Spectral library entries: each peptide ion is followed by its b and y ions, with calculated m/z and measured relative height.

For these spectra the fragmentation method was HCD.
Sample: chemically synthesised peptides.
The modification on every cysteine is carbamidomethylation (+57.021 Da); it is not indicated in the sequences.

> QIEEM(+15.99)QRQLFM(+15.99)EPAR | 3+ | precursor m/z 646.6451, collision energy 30
1007.498 (4) [y8]
905.435 (11) [y14(2+)]
879.439 (9) [y7]
848.893 (100) [y13(2+)]
784.371 (38) [y12(2+)]
766.355 (39) [y6]
719.850 (37) [y11(2+)]
646.332 (81) [y10(2+)]
582.303 (19) [y9(2+)]
472.251 (18) [y4]
466.219 (3) [b7(2+)]
383.681 (8) [y6(2+)]
343.209 (37) [y3]
242.150 (12) [b2]
175.119 (11) [y1]

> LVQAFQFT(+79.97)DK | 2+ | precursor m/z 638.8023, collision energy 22
1064.445 (55) [y8]
936.386 (71) [y7]
865.349 (56) [y6]
718.281 (18) [y5]
687.382 (12) [b6]
590.222 (14) [y4]
582.260 (18) [y9(2+)]
559.324 (20) [b5]
532.726 (100) [y8(2+)]
412.255 (21) [b4]
341.218 (42) [b3]
213.160 (78) [b2]
147.113 (25) [y1]

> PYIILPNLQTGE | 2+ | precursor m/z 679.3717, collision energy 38
924.555 (1) [b8]
811.471 (9) [b7]
758.368 (7) [y7]
697.428 (2) [b6]
600.376 (20) [b5]
547.272 (1) [y5]
487.292 (41) [b4]
434.188 (4) [y4]
374.207 (98) [b3]
306.130 (14) [y3]
261.123 (100) [b2]
205.082 (28) [y2]
148.060 (26) [y1]

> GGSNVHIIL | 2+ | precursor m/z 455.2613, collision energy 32
795.472 (6) [y7]
778.421 (19) [b8]
708.440 (5) [y6]
665.337 (98) [b7]
594.397 (6) [y5]
552.253 (80) [b6]
495.329 (15) [y4]
415.194 (10) [b5]
358.270 (1) [y3]
333.172 (9) [b7(2+)]
316.125 (5) [b4]
276.630 (3) [b6(2+)]
245.186 (23) [y2]
202.082 (18) [b3]
132.102 (100) [y1]
115.050 (27) [b2]

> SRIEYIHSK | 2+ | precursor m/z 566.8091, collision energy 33
986.505 (7) [b8]
899.473 (46) [b7]
889.478 (4) [y7]
776.394 (2) [y6]
762.414 (100) [b6]
649.330 (38) [b5]
647.351 (4) [y5]
493.756 (30) [b8(2+)]
486.267 (18) [b4]
484.288 (2) [y4]
450.240 (37) [b7(2+)]
371.204 (20) [y3]
244.140 (3) [b2]
234.145 (51) [y2]
147.113 (22) [y1]

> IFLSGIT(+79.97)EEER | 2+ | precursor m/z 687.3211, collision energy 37
1113.482 (10) [y9]
1000.398 (14) [y8]
913.366 (12) [y7]
562.247 (25) [y4]
433.204 (17) [y3]
304.162 (26) [y2]
261.160 (100) [b2]
175.119 (36) [y1]

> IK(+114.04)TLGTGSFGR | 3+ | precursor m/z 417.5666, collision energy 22
785.452 (10) [b7]
728.430 (14) [b6]
681.331 (17) [y7]
627.382 (37) [b5]
624.310 (9) [y6]
570.361 (15) [b4]
569.304 (9) [y10(2+)]
523.262 (100) [y5]
466.241 (66) [y4]
457.277 (10) [b3]
379.209 (76) [y3]
364.719 (10) [b6(2+)]
341.169 (3) [y7(2+)]
312.659 (10) [y6(2+)]
285.684 (4) [b4(2+)]
262.135 (11) [y5(2+)]
233.624 (14) [y4(2+)]
232.140 (27) [y2]
190.108 (11) [y3(2+)]
175.119 (8) [y1]

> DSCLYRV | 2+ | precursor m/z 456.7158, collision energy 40
797.397 (3) [y6]
710.365 (44) [y5]
550.335 (96) [y4]
437.251 (100) [y3]
363.097 (7) [b3]
355.686 (3) [y5(2+)]
274.187 (27) [y2]
203.066 (12) [b2]
118.086 (7) [y1]